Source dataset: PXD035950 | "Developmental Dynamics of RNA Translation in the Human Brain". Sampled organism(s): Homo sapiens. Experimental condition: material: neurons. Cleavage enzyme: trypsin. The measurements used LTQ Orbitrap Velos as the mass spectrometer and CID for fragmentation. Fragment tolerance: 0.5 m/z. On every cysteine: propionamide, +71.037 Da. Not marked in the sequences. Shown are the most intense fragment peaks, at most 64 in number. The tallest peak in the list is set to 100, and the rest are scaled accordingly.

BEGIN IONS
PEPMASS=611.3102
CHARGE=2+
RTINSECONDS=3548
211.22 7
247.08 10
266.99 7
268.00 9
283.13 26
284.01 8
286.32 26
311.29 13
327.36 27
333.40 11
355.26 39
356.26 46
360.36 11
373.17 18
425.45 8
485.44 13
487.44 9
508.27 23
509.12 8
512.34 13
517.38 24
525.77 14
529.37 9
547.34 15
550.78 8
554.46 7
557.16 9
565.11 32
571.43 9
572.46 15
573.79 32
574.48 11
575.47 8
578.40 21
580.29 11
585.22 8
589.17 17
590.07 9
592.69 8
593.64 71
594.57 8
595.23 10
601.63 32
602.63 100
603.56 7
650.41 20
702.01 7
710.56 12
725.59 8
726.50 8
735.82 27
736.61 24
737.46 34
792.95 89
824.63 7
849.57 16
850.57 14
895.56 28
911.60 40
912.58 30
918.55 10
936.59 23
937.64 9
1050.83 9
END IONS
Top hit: QVVSASYNSPIG (prob. 99%)
Mods: none
Formula: C53H84N14O19
Explained intensity: 28%
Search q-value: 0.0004
Observed mass: 1220.606 Da
Cleavage: one end was not made by the enzyme
Residues the ladder does not order: Q1-V3, S4-A5, P10-G12
Peaks accounted for: b2-NH3 at 211.22; y3 at 286.32; b3 at 327.36; b5 at 485.44; y5 at 487.44; b6-H2O at 554.46; b6 at 572.46; precursor-H2O^2 at 602.63; y6 at 650.41; y7 at 737.46; b8 at 849.57; y9 at 895.56; b9-H2O at 918.55; b9 at 936.59; b9 iso1 at 937.64